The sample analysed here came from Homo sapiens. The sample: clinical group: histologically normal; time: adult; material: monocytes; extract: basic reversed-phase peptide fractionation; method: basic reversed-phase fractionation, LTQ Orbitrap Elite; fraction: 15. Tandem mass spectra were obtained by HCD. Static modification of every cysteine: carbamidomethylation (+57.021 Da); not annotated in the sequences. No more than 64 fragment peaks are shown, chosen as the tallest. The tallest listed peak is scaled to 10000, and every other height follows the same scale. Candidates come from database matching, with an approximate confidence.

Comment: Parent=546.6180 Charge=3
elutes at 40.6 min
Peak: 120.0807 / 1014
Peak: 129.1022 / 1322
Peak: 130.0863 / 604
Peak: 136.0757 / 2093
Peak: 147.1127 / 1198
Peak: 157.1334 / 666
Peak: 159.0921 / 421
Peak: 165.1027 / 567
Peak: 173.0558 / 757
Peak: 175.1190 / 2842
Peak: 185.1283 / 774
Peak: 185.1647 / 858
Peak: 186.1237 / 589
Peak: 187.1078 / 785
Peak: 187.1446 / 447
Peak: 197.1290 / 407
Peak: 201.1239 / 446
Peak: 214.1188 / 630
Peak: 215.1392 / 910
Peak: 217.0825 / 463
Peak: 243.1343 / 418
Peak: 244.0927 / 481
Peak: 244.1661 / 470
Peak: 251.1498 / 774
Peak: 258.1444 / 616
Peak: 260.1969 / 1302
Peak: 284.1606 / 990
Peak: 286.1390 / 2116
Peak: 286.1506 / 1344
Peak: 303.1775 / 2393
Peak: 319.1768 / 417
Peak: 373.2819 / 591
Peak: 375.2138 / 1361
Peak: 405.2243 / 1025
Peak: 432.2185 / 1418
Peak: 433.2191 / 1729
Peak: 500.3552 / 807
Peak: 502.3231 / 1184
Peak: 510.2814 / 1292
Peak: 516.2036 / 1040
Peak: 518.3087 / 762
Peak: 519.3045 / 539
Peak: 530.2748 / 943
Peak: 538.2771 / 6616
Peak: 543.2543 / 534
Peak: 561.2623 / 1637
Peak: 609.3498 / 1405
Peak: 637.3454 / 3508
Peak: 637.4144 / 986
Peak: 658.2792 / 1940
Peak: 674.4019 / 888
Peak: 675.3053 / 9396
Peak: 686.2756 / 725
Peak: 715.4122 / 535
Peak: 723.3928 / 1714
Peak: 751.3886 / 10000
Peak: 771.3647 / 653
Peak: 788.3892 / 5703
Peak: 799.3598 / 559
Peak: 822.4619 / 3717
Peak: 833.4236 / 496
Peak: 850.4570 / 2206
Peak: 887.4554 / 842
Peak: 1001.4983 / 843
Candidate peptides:
* RAFYVNVLNEEQR (confidence 99%)
PTMs: none; Chemical formula: C72H112N22O22; Precursor error: +0.0 ppm; Source protein: Catalase (CAT, P04040); Protein's organism: Homo sapiens; Neutral mass: 1636.832 Da; Stretches of unproven order: R1-F3
Annotation: 175.1190 -> y1, 303.1775 -> y2, 432.2185 -> y3, 561.2623 -> y4, 675.3053 -> y5, 788.3892 -> y6, 887.4554 -> y7, 1001.4983 -> y8, 375.2138 -> b3, 538.2771 -> b4, 637.3454 -> b5, 319.1768 -> b5++, 751.3886 -> b6, 850.4570 -> b7, 286.1506 -> y2-NH3, 543.2543 -> y4-H2O, 658.2792 -> y5-NH3, 771.3647 -> y6-NH3, 833.4236 -> b7-NH3, 510.2814 -> a4, 609.3498 -> a5, 723.3928 -> a6, 822.4619 -> a7, 186.1237 -> int VN-CO, 214.1188 -> int VN, 244.0927 -> int NE, 120.0807 -> imm F, 136.0757 -> imm Y